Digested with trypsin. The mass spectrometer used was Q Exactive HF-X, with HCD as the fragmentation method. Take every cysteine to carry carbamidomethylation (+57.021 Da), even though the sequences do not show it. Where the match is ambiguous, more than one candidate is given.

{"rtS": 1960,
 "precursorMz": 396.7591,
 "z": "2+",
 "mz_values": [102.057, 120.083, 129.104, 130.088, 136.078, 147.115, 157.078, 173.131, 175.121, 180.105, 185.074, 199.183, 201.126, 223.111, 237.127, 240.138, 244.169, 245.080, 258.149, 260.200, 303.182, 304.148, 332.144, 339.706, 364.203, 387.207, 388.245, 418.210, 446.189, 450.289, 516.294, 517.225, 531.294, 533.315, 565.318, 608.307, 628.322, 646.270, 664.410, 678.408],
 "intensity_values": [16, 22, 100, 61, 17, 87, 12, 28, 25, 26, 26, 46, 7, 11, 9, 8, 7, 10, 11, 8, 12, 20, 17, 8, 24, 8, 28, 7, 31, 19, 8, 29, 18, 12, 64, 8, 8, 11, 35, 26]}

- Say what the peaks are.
  147.12  y1
260.20  y2
664.41  y6
533.32  b5
130.09  y1-NH3
258.15  b5-H2O^2+
388.25  prec-NH3^2+
120.08  imm F

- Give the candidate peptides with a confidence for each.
  KGVTFIK
Reliability: 0.90